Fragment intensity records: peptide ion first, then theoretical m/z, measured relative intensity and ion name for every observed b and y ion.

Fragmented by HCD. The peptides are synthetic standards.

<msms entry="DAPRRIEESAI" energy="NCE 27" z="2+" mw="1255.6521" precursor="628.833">
<MZ>203.139 419.730 484.251 527.767 535.801 563.286 571.320</MZ>
<rel>10 40 40 30 40 50 999</rel>
<annotation>"y2+" "b7++" "b8++" "b9++" "y9++" "b10++" "y10++"</annotation>
</msms>

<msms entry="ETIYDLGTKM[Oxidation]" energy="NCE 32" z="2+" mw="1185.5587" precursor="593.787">
<MZ>166.053 231.098 294.148 344.182 395.196 422.199 452.217 478.742 507.245 565.301 622.272 680.328 843.392 956.476 1057.523</MZ>
<rel>290 490 559 130 280 50 959 20 20 809 30 909 999 230 30</rel>
<annotation>"y1+" "b2+" "y2+" "b3+" "y3+" "y7++" "y4+" "y8++" "b4+" "y5+" "b5+" "y6+" "y7+" "y8+" "y9+"</annotation>
</msms>

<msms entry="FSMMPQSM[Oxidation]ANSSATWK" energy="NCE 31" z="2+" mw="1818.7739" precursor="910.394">
<MZ>147.113 235.108 333.192 366.148 434.240 505.277 592.309 662.304 679.341 727.824 793.384 864.421 1011.456 1098.488 1226.547 1323.600 1454.640</MZ>
<rel>90 150 120 440 100 30 70 999 100 140 130 160 60 270 50 719 30</rel>
<annotation>"y1+" "b2+" "y2+" "b3+" "y3+" "y4+" "y5+" "y12++" "y6+" "y13++" "y7+" "y8+" "y9+" "y10+" "y11+" "y12+" "y13+"</annotation>
</msms>

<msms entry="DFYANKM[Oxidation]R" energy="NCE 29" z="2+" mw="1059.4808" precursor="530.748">
<MZ>175.119 263.103 282.650 318.168 322.154 399.700 426.166 450.249 473.234 497.203 564.292 635.329 798.393 886.376</MZ>
<rel>140 659 40 150 90 999 230 140 490 60 430 899 619 10</rel>
<annotation>"y1+" "b2+" "y4++" "y5++" "y2+" "y6++" "b3+" "y3+" "y7++" "b4+" "y4+" "y5+" "y6+" "b7+"</annotation>
</msms>

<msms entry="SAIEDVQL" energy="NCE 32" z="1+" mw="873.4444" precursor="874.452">
<MZ>132.102 159.076 260.160 272.160 359.229 401.203 516.230 615.298 743.357</MZ>
<rel>30 240 380 879 80 400 999 260 50</rel>
<annotation>"y1+" "b2+" "y2+" "b3+" "y3+" "b4+" "b5+" "b6+" "b7+"</annotation>
</msms>

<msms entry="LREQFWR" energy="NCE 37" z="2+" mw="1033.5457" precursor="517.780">
<MZ>175.119 270.192 361.198 399.235 430.724 461.238 508.267 527.294 636.325 674.362 765.368 860.441</MZ>
<rel>919 170 180 140 30 160 240 400 370 709 999 260</rel>
<annotation>"y1+" "b2+" "y2+" "b3+" "b6++" "y6++" "y3+" "b4+" "y4+" "b5+" "y5+" "b6+"</annotation>
</msms>

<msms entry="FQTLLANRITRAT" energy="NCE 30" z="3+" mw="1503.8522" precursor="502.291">
<MZ>120.066 276.134 377.182 416.243 451.762 508.304 564.846 615.370 679.399</MZ>
<rel>90 120 20 10 80 120 190 999 160</rel>
<annotation>"y1+" "b2+" "b3+" "y7++" "y8++" "y9++" "y10++" "y11++" "y12++"</annotation>
</msms>

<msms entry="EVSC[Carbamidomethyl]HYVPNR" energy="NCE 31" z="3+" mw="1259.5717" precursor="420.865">
<MZ>175.119 193.611 289.162 386.215 393.206 473.222 485.283 516.738 566.272 648.346 785.405</MZ>
<rel>150 100 60 999 400 110 240 310 20 430 150</rel>
<annotation>"y1+" "y3++" "y2+" "y3+" "y6++" "y7++" "y4+" "y8++" "y9++" "y5+" "y6+"</annotation>
</msms>

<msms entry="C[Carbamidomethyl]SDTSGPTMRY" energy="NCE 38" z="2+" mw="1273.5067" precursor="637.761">
<MZ>182.081 248.070 338.182 363.097 469.223 667.323 724.345 811.377 912.424 1027.451 1114.483</MZ>
<rel>599 350 340 500 220 529 889 999 819 629 420</rel>
<annotation>"y1+" "b2+" "y2+" "b3+" "y3+" "y5+" "y6+" "y7+" "y8+" "y9+" "y10+"</annotation>
</msms>

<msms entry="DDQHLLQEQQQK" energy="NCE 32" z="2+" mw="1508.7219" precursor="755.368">
<MZ>147.113 231.061 275.171 359.120 403.230 496.179 531.289 554.257 576.312 609.263 640.341 660.331 697.855 722.347 788.390 850.405 901.474 979.448 1014.558 1107.506 1151.617 1235.565 1363.624</MZ>
<rel>200 110 130 70 170 999 210 60 430 889 60 300 90 509 440 330 989 230 709 170 260 160 110</rel>
<annotation>"y1+" "b2+" "y2+" "b3+" "y3+" "b4+" "y4+" "b9++" "y9++" "b5+" "y10++" "y5+" "y11++" "b6+" "y6+" "b7+" "y7+" "b8+" "y8+" "b9+" "y9+" "b10+" "b11+"</annotation>
</msms>

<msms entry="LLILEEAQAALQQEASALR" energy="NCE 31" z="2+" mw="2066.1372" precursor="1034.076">
<MZ>175.119 227.175 288.203 340.259 359.240 446.272 517.309 646.352 711.429 774.410 782.466 902.469 981.562 1015.553 1086.590 1157.627 1285.686 1356.723 1485.766 1614.808</MZ>
<rel>210 999 140 480 80 270 260 220 60 410 70 500 170 539 869 829 509 400 170 130</rel>
<annotation>"y1+" "b2+" "y2+" "b3+" "y3+" "y4+" "y5+" "y6+" "b6+" "y7+" "b7+" "y8+" "b9+" "y9+" "y10+" "y11+" "y12+" "y13+" "y14+" "y15+"</annotation>
</msms>

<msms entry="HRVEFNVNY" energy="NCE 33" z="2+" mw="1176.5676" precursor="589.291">
<MZ>182.081 261.643 294.167 296.124 335.177 392.198 393.236 441.733 498.754 522.278 669.347 783.390 882.458 996.501</MZ>
<rel>140 40 80 170 110 999 20 270 90 170 170 789 260 110</rel>
<annotation>"y1+" "b4++" "b2+" "y2+" "b5++" "b6++" "b3+" "b7++" "b8++" "b4+" "b5+" "b6+" "b7+" "b8+"</annotation>
</msms>

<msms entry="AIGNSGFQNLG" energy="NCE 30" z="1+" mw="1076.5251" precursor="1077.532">
<MZ>185.128 189.123 242.150 303.166 356.193 431.225 443.225 500.246 578.293 647.315 722.347 775.373 889.416 893.411 1002.500</MZ>
<rel>443 164 177 278 670 531 405 202 139 999 202 569 619 139 569</rel>
<annotation>"b2+" "y2+" "b3+" "y3+" "b4+" "y4+" "b5+" "b6+" "y5+" "b7+" "y7+" "b8+" "b9+" "y9+" "b10+"</annotation>
</msms>